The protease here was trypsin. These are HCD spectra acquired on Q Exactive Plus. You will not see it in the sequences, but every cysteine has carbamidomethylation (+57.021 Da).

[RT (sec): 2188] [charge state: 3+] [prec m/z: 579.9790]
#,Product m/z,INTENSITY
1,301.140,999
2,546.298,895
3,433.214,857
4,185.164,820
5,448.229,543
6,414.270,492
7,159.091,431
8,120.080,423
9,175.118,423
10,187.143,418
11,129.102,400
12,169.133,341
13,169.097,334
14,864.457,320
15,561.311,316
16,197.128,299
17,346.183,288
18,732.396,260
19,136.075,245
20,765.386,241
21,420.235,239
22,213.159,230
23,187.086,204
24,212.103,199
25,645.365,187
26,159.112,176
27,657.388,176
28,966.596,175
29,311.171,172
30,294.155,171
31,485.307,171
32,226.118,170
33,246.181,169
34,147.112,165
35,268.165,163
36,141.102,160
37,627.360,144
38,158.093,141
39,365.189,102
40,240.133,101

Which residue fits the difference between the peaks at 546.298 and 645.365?
The gap comes to 99.067. The residue that fits is valine (V), residue mass 99.068.

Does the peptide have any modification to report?
Nope.

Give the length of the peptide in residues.
The peptide is 17 residues long.

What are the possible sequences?
TINAHDLVAASVLSGNR (prob. 99%)

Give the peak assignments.
y5 546.298 | y4 433.214 | y1 175.118 | a2 187.143 | b8 864.457 | b2-H2O 197.128 | y3 346.183 | y7 732.396 | b7 765.386 | y6 645.365 | b3-H2O 311.171 | y6-H2O 627.360 | y1-NH3 158.093

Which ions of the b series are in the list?
b7 and b8.

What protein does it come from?
Aconitate hydratase (LMG27198_02890, A0A9W6LQC5, Methylocystis echinoides), residues 519 to 535.

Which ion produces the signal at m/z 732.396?
m/z 732.396 is identified as y7, representing the last 7 residues (SVLSGNR), charge 1+.

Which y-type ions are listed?
y1, y3, y4, y5, y6 and y7.